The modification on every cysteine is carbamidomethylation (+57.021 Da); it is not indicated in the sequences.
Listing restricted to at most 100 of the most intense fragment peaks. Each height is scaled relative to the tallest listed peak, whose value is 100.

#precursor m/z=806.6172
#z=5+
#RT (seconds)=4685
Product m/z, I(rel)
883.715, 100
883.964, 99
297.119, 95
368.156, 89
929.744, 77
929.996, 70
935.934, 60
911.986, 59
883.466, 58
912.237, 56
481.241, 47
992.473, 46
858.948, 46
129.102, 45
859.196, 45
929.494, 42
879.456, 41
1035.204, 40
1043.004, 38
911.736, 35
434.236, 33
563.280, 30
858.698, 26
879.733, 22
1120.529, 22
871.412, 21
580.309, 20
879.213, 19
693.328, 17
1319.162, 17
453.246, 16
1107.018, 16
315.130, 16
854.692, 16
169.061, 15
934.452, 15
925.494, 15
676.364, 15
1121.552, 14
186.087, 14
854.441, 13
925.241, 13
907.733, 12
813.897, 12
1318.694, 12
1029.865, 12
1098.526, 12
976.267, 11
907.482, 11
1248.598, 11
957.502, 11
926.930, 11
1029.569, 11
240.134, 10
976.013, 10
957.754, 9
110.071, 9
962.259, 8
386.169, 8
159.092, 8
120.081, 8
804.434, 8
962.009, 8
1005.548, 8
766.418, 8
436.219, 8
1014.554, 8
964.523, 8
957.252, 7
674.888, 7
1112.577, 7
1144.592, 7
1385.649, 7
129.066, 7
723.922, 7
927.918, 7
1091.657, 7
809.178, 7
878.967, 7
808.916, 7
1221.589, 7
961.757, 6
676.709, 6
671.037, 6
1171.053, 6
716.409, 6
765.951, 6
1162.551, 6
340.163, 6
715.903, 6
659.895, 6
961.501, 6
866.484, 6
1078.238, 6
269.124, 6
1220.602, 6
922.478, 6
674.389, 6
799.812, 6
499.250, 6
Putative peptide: EGQALVAEKPELKPVVQQTLEDLQHQWEELEGTTR
Posterior probability: 0.99
Runners-up: none found
Mods: none
Elemental formula: C176H282N48O60
Monoisotopic mass: 4028.0491 Da
Mass error: +0.1 ppm
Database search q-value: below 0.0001
Measured neutral mass: 4028.050 Da
Order not shown by the fragments: E1-Q3, A7-K9, P10-V15, L23-Q24, G32-R35
Annotation:
110.071  imm H
159.092  imm W
169.061  b2-H2O
297.119  b3-H2O
315.130  b3
368.156  b4-H2O
386.169  b4
434.236  y4
481.241  b5-H2O
499.250  b5
563.280  y5
580.309  b6-H2O
676.364  y6
693.328  y11^2
813.897  y13^2
871.412  y14^2
926.930  y15-H2O^2
934.452  y8
935.934  y15^2
964.523  b18-NH3^2
992.473  y16^2
1005.548  b10-H2O
1014.554  b19-H2O^2
1035.204  y26^3
1043.004  y17^2
1098.526  y18-NH3^2
1107.018  y18^2
1120.529  y9
1144.592  y29^3
1162.551  y19-NH3^2
1171.053  y19^2
1220.602  y20^2
1248.598  y10
1385.649  y11

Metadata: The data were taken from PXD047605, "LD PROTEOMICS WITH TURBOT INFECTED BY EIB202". Sample: Scophthalmus maximus. Sample details: material: liver lipid droplets; time: 48 hours post-injection; treatment: PBS injection (control). Enzyme: trypsin. Instrument: Q Exactive HF; fragmentation: HCD.